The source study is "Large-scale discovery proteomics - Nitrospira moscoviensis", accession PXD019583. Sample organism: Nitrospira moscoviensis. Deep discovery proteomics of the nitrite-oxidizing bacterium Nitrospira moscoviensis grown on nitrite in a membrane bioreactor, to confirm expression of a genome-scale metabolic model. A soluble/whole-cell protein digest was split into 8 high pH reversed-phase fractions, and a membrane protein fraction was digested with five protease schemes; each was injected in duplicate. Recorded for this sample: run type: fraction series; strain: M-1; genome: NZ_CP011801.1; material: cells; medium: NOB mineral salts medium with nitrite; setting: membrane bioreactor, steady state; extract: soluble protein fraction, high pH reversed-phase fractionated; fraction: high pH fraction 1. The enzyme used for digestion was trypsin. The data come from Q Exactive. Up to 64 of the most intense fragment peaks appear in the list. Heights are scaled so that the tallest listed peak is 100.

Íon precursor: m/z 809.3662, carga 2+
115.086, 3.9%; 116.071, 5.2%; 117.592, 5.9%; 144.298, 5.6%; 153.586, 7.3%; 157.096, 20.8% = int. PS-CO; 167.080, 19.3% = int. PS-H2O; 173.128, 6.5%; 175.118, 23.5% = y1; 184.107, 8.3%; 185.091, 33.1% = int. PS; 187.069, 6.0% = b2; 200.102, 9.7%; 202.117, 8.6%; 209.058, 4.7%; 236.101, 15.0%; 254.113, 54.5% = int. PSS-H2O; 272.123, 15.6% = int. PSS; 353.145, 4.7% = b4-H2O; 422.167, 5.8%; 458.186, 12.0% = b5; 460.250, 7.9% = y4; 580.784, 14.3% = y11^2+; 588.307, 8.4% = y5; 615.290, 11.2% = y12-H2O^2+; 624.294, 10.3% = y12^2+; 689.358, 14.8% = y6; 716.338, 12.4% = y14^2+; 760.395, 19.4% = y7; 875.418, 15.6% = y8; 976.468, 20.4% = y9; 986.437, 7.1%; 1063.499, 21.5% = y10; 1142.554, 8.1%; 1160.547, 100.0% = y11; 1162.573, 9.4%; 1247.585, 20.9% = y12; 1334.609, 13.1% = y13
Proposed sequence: ADPSSPSTDATQGLDR
Confidence: 0.99
Modified residues: none; Molecular formula: C64H104N20O29; Calculated monoisotopic mass: 1616.7278 Da; Protein's organism: Nitrospira moscoviensis; Precursor neutral mass: 1616.718 Da; Order not shown by the fragments: A1-D2, G13-D15